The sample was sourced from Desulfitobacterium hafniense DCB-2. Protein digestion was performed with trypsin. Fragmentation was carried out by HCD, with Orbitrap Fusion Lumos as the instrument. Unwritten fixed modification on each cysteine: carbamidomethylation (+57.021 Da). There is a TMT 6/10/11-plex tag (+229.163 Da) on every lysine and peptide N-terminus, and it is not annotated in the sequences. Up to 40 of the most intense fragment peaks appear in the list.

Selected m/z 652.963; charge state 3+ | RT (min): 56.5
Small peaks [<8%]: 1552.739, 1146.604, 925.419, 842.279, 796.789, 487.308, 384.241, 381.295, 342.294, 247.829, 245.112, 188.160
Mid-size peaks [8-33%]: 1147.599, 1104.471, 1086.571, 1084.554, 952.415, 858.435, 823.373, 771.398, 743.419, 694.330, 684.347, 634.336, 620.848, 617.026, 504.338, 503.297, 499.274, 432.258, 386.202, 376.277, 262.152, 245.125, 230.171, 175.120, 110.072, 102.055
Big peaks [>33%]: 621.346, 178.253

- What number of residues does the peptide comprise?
  15 amino acid residues.

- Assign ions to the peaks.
  y1 = 175.120, y2 = 262.152, y4 = 432.258, y5 = 503.297, y6 = 634.336, y7 = 771.398, y7 2+ = 386.202, y8 = 858.435, b4 = 694.330, b5 = 823.373, b6 = 952.415, y2-NH3 = 245.125, imm(E) = 102.055, imm(H) = 110.072, tag ion = 230.171

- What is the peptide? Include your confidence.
  1) GYEDEEM[Oxidation]SHMAVASR | 99%

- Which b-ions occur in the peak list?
  b4, b5 and b6.

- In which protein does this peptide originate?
  DNA binding domain protein, excisionase family (Dhaf_4561, B8FWR4), residues 241 to 255.

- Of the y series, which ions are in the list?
  y1, y2, y4, y5, y6, y7 and y8.